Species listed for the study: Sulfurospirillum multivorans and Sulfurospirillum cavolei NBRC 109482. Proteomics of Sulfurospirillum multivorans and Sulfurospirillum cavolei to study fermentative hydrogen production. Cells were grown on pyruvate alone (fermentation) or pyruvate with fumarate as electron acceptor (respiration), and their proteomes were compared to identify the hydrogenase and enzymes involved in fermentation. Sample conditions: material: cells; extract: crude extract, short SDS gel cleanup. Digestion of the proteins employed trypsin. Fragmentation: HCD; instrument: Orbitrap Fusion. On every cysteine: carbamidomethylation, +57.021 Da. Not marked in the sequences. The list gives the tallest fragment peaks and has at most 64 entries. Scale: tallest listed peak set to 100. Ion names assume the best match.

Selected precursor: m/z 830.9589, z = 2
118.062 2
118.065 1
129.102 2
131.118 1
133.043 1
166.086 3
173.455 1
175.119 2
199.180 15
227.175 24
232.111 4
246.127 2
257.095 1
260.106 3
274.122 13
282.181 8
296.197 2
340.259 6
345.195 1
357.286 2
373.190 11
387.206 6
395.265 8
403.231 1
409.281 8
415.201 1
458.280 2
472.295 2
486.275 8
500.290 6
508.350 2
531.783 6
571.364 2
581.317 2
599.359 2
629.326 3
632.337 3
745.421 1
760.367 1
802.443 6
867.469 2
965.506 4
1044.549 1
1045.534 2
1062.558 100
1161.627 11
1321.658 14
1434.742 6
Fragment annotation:
  1062.558 y9
  227.175 b2
  199.180 a2
  1321.658 y11
  274.122 internal IC
  1161.627 y10
  373.190 internal ICV
  486.275 internal IICV
  1434.742 y12
  387.206 internal IIC
  500.290 b4
  531.783 y9++
  340.259 b3
  802.443 y7
  232.111 internal CV-CO
  965.506 y8
  260.106 internal CV
  632.337 y5
  175.119 y1
  1045.534 y9-NH3
  599.359 b5
  472.295 a4
  246.127 internal IC-CO
  571.364 a5
  581.317 y10++
  133.043 C(cam) immonium
  1044.549 y9-H2O
  745.421 y6
  403.231 y3
Match: IIICVPYGLTQVER - very strong
PTMs: only the fixed ones; Formula: C75H125N19O21S; Precursor mass error: +0.9 ppm; Intensity explained: 84%; Cleavages seen: 10 of 13; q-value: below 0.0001; Protein's organism: Sulfurospirillum multivorans; Order not fixed by the main ion series: T10-Q11, V12-E13